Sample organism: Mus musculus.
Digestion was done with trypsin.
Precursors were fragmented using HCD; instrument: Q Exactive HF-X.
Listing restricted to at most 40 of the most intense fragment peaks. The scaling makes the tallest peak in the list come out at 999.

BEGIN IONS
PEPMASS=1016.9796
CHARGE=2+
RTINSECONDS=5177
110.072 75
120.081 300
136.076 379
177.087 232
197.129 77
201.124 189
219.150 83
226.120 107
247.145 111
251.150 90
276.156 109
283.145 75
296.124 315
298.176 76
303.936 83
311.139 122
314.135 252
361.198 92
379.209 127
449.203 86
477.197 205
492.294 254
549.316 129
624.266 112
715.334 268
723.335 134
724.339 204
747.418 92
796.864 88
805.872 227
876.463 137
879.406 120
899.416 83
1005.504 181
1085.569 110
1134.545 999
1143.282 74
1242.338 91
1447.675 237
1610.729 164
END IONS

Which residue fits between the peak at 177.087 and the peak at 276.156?
Spacing 99.069 -> valine (V), residue mass 99.068.

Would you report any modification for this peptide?
None.

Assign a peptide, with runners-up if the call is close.
HIQIGPTEEEPSEYFVTG
Estimated confidence: 99%
Next best: nothing close

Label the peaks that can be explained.
177.087 y2 | 276.156 y3 | 715.334 y6 | 899.416 y8 | 251.150 b2 | 379.209 b3 | 492.294 b4 | 549.316 b5 | 747.418 b7 | 876.463 b8 | 1005.504 b9 | 1134.545 b10 | 1447.675 b13 | 724.339 b13++ | 1610.729 b14 | 805.872 b14++ | 879.406 b15++ | 361.198 b3-H2O | 796.864 b14-H2O++ | 201.124 VT internal | 219.150 FV-CO internal | 247.145 FV internal | 283.145 YF-CO internal | 296.124 EPS-H2O internal | 311.139 YF internal | 314.135 EPS internal | 477.197 PSEY internal | 624.266 PSEYF internal | 723.335 PSEYFV internal | 110.072 imm H | 120.081 imm F | 136.076 imm Y

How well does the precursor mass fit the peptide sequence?
Using the theoretical m/z of 1016.9786, one obtains an error of +1.0 ppm.

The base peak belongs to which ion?
The signal at m/z 1134.545 corresponds to b10, namely the first 10 residues (HIQIGPTEEE), charge 1+.

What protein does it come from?
Synemin (Synm, Q70IV5), residues 1393 to 1410.